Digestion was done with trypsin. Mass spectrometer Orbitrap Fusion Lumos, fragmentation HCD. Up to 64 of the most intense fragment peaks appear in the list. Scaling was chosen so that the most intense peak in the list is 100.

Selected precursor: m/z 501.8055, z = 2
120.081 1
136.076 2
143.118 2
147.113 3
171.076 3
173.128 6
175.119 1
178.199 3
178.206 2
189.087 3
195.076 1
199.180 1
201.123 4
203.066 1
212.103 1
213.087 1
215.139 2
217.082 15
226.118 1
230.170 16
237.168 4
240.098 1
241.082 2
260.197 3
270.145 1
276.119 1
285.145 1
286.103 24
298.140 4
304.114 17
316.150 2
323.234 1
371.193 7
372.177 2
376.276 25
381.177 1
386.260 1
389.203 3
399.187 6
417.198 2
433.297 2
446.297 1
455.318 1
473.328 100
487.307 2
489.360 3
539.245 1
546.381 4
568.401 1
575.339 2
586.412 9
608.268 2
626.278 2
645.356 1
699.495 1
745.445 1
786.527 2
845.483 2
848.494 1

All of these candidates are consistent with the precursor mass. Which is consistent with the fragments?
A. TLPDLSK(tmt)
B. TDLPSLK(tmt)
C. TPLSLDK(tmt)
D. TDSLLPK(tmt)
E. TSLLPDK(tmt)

D
Matched b and y ions by option: 2 for A, 4 for B, 1 for C, 8 for D and 2 for E.

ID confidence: 98%
Interpreted peaks: 173.128 is SL-CO internal, 189.087 is a(2), 201.123 is SL internal, 203.066 is DS internal, 217.082 is b(2), 230.170 is whole tag, 276.119 is a(3), 286.103 is b(3)-H2O, 298.140 is DSL-H2O internal, 304.114 is b(3), 316.150 is DSL internal, 376.276 is y(1), 389.203 is a(4), 399.187 is b(4)-H2O, 417.198 is b(4), 455.318 is y(2)-H2O, 473.328 is y(2), 568.401 is y(3)-H2O, 586.412 is y(3), 699.495 is y(4), 786.527 is y(5)